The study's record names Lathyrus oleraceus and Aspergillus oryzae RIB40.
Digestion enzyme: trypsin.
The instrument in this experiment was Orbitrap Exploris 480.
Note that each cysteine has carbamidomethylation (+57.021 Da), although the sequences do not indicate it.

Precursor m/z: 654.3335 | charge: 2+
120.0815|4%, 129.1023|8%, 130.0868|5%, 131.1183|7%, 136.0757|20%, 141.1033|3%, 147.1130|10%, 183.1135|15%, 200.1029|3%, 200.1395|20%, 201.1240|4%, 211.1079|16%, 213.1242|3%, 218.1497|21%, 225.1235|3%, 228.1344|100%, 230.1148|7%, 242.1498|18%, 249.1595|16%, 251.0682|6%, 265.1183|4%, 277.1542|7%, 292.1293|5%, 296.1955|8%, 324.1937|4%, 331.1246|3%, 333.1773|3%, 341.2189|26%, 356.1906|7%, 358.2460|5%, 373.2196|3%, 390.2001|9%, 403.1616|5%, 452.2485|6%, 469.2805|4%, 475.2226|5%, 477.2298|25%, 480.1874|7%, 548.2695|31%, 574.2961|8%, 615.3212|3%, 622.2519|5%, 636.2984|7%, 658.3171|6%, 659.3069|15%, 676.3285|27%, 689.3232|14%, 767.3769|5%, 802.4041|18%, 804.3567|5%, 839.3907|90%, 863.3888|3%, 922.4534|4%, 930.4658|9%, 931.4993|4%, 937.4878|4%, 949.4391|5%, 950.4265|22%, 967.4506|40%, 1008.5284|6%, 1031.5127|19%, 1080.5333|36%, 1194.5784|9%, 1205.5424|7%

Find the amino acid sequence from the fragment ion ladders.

Precursor neutral mass is 1306.652 Da (m/z 654.3335, charge state 2+).

y-ion series, C-terminus onward, starting at 19.018 (water plus a proton):
y1 147.1130: +128.0952 = K
y2 218.1497: +71.0367 = A
y3 333.1773: +115.0276 = D
y4 390.2001: +57.0228 = G
y5 477.2298: +87.0297 = S
y6 548.2695: +71.0397 = A
y7 676.3285: +128.0590 = Q
y8 839.3907: +163.0622 = Y
y9 967.4506: +128.0599 = Q
y10 1080.5333: +113.0827 = L/I
y11 1194.5784: +114.0451 = N
From the final y ion to the whole peptide (MH+): 113.08 = L/I

From the N-terminus, the b series, with one proton (1.007) as its origin:
b2 228.1344: +227.1271 = a gap that may be A + R, or L/I + N, or Q + V (this step gives no order)
b3 341.2189: +113.0845 = L/I
b4 469.2805: +128.0616 = Q

matched_peptide = LNLQYQASGDAK; calculated_mass = 1306.652 Da. Note that the steps do not separate L from I.

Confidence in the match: confident
Labelled peaks: 129.1023 y1-H2O, 130.0868 y1-NH3, 136.0757 immonium Y, 147.1130 y1, 200.1029 internal QA, 200.1395 a2, 201.1240 y2-NH3, 211.1079 b2-NH3, 218.1497 y2, 228.1344 b2, 242.1498 internal LQ, 292.1293 internal QY, 324.1937 b3-NH3, 331.1246 internal ASGD, 333.1773 y3, 341.2189 b3, 356.1906 internal NLQ, 390.2001 y4, 452.2485 b4-NH3, 469.2805 b4, 475.2226 y9-H2O 2+, 477.2298 y5, 548.2695 y6, 658.3171 y7-H2O, 659.3069 y7-NH3, 676.3285 y7, 839.3907 y8, 949.4391 y9-H2O, 950.4265 y9-NH3, 967.4506 y9, 1080.5333 y10, 1194.5784 y11
Probably mixed in: LYTQLDSNPTR/2 at m/z 654.33, with 277.1542 b2, 373.2196 y3, 574.2961 y5, 689.3232 y6, 802.4041 y7, 930.4658 y8, 1031.5127 y9